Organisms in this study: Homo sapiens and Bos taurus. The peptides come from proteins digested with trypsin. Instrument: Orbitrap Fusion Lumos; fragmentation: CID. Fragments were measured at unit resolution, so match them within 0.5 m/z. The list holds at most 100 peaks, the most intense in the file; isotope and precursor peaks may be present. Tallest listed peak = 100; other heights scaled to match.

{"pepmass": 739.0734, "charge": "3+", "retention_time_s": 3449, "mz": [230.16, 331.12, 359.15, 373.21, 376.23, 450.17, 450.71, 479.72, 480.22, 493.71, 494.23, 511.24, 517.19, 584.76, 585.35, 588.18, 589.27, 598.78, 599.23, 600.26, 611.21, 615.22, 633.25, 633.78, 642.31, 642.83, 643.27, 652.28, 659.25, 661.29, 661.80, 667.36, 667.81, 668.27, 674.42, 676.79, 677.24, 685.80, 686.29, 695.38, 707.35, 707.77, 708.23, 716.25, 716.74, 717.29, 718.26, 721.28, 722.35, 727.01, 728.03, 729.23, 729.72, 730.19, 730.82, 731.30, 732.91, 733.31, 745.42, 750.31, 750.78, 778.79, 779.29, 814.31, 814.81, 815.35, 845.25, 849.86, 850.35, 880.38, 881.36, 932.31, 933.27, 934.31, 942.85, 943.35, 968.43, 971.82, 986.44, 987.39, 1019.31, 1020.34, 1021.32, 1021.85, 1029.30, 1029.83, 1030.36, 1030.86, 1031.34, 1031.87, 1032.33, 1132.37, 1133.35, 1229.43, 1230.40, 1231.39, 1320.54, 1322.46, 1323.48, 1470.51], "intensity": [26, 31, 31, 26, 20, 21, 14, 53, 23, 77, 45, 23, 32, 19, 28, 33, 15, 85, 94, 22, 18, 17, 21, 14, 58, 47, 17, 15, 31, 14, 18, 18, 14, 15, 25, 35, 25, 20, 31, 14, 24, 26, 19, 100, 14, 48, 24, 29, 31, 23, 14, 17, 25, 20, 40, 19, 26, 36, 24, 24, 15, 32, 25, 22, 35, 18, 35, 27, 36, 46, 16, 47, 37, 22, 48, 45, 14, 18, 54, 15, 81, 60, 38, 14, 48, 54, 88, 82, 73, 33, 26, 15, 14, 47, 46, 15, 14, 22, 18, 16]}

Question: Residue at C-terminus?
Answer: R, arginine.

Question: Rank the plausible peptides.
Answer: [+229.1629]-SK[+229.1629]APGSPLSSEGAAGEGVR
Reliability: very high

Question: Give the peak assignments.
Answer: 331.12 y3, 517.19 y5, 588.18 y6, 659.25 y7, 716.25 y8, 845.25 y9, 932.31 y10, 1019.31 y11, 1132.37 y12, 1229.43 y13, 615.22 y13 2+, 1470.51 y16, 674.42 b2, 745.42 b3, 373.21 b3 2+, 450.17 b5 2+, 986.44 b6, 493.71 b6 2+, 598.78 b8 2+, 642.31 b9 2+, 686.29 b10 2+, 750.31 b11 2+, 778.79 b12 2+, 814.81 b13 2+, 850.35 b14 2+, 942.85 b16 2+, 968.43 b6-H2O, 633.25 b9-H2O 2+, 733.31 precursor-H2O 3+, 589.27 y6 isotope, 987.39 b6 isotope, 1020.34 y11 isotope, 1230.40 y13 isotope

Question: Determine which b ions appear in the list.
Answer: b2, b3, b5, b6, b8, b9, b10, b11, b12, b13, b14 and b16.

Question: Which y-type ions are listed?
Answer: y3, y5, y6, y7, y8, y9, y10, y11, y12, y13 and y16.

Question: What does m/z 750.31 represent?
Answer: The signal at m/z 750.31 corresponds to b11 2+, namely the first 11 residues (SKAPGSPLSSE), charge 2+.